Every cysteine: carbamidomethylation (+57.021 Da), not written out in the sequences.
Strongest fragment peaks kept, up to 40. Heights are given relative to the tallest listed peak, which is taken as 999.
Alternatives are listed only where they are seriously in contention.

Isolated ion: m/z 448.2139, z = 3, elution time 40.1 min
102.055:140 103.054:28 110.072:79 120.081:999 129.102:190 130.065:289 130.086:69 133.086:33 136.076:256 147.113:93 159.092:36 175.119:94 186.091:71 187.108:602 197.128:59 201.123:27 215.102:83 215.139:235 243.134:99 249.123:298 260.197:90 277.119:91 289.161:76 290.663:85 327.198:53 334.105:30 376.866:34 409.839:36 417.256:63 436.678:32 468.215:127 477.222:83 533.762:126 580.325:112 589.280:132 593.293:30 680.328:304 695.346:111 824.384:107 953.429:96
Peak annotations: 175.119 (y1 +R), 289.161 (y2 +N), 417.256 (y3 +K), 580.325 (y4 +Y), 290.663 (y4++), 695.346 (y5 +D), 824.384 (y6 +E), 953.429 (y7 +E), 477.222 (y7++), 533.762 (y8++ +I), 277.119 (b2 +FE), 468.215 (y7-H2O++), 589.280 (y9-H2O++), 249.123 (a2), 215.139 (int. EI-CO), 243.134 (int. EI), 102.055 (immonium E), 120.081 (immonium F), 136.076 (immonium Y)
Proposed peptide: FEIEEDYKNR
Confidence: secure, 99%
Alternatives: none found
Mods: none | Measured neutral mass: 1341.620 Da | Residues whose order the peaks leave open: F1-E2

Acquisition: The sample comes from Homo sapiens. Which fragmentation method? HCD.